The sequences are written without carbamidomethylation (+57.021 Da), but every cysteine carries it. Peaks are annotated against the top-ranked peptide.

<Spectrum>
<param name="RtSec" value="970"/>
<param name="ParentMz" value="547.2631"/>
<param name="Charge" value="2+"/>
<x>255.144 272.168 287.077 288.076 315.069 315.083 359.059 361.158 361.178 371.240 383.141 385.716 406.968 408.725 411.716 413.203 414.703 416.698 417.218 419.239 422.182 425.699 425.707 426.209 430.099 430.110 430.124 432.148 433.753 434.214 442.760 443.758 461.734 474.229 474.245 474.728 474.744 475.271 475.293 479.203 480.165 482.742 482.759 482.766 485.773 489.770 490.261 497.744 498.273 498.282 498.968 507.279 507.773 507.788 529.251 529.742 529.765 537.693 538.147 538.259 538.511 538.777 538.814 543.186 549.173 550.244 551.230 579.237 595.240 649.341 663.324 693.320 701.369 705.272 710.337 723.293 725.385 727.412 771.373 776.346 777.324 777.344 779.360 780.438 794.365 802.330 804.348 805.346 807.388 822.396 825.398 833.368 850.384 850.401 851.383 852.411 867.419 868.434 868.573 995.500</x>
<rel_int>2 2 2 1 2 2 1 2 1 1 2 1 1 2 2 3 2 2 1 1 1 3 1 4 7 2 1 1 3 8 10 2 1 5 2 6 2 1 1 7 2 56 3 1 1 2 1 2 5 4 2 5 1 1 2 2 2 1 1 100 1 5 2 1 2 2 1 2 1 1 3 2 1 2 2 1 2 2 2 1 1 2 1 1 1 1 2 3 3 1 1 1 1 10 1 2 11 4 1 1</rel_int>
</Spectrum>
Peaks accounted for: 272.17: y2 +PR, 371.24: y3 +V, 867.42: y6 +PY[Phospho]R, 434.21: y6^2, 482.74: y7^2 +P, 723.29: b5, 255.14: y2-NH3, 850.40: y6-NH3, 425.70: y6-NH3^2, 474.23: y7-NH3^2, 549.17: b4-H2O, 705.27: b5-H2O, 804.35: b6-H2O, 498.27: parent-H3PO4^2, 538.26: parent-H2O^2
Candidates, best first:
1) EPPY[Phospho]RVPR (confidence 0.95)
Modified residues: phosphorylation on Y4; Monoisotopic mass: 1092.5117 Da; Backbone bonds with an ion: 4 of 7; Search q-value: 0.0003; Protein's organism: Homo sapiens; Measured neutral mass: 1092.512 Da; Order not shown by the fragments: P3-R5, P7-R8

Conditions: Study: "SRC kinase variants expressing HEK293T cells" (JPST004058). organism=Homo sapiens. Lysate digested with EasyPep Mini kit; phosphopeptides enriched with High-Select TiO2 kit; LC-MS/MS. Recorded for this sample: strain: HEK293T; material: cell lysate; extract: TiO2 phosphopeptide enrichment. Peptides were generated by digestion with trypsin.